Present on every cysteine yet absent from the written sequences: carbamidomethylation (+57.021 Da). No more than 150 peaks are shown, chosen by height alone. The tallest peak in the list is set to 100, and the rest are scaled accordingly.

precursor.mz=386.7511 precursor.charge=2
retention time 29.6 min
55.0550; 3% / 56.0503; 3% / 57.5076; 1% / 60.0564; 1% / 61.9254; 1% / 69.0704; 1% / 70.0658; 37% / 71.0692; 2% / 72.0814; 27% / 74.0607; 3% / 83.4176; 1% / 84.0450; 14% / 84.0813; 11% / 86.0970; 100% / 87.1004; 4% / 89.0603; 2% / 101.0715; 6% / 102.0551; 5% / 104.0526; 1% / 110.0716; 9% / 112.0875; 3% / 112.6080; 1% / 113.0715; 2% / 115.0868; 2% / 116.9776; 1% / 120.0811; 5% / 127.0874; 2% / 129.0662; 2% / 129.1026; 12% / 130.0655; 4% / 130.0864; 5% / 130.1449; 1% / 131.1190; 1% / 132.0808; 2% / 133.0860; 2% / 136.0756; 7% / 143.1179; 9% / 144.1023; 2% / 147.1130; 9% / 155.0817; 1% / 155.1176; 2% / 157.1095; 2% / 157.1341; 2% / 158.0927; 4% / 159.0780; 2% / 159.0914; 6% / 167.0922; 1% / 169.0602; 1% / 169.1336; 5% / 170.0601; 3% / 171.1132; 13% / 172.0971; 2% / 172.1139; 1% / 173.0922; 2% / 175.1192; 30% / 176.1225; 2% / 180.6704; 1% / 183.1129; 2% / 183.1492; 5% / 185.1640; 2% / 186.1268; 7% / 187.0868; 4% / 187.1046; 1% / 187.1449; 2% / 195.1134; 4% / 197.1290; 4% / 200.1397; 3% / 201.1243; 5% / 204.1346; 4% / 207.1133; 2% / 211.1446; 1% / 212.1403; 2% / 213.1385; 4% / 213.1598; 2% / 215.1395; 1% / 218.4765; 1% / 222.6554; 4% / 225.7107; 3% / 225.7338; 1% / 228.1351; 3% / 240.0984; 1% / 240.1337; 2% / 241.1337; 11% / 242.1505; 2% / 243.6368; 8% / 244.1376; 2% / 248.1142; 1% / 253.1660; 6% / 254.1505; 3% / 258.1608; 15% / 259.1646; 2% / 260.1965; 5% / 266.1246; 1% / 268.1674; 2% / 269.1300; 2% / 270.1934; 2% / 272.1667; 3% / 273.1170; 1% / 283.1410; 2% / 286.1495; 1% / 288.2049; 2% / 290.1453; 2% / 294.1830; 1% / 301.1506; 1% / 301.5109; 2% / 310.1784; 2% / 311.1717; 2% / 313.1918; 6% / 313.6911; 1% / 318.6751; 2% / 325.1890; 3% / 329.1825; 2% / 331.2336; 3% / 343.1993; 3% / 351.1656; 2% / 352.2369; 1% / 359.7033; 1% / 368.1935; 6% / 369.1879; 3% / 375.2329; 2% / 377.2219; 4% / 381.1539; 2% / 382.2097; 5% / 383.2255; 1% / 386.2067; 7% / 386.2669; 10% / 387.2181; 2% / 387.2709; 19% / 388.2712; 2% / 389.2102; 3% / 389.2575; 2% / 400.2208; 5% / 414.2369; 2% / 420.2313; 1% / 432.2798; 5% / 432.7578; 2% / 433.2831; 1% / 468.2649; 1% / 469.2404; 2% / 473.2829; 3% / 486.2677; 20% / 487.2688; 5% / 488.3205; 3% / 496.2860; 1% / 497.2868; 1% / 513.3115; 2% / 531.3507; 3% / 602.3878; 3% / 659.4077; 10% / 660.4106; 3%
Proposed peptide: GIASALLK
Reliability: 98%
PTMs: none
Chemical formula: C35H65N9O10
Theoretical neutral mass: 771.4854 Da
Share of listed intensity explained: 28%
Bond coverage: 6 of 7
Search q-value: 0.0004
Stretches of unproven order: G1-I2
Fragment annotation:
84.08,immonium K-NH3
86.10,immonium L/I
87.10,immonium L/I iso1
129.10,y1-H2O
130.09,y1-NH3
143.12,a2
147.11,y1
171.11,b2
242.15,b3
260.20,y2
311.17,b4-H2O
329.18,b4
343.20,int IASA
382.21,b5-H2O
400.22,b5
531.35,y5
602.39,y6

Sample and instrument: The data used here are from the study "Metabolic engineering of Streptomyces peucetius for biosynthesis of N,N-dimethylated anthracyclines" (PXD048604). Species: Streptomyces peucetius subsp. caesius. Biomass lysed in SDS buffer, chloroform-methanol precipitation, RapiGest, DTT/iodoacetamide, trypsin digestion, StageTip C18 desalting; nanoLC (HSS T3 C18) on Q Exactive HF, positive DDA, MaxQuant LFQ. Enzyme used for proteolysis: trypsin. Peptides were fragmented with HCD and the spectra were recorded on Q Exactive HF.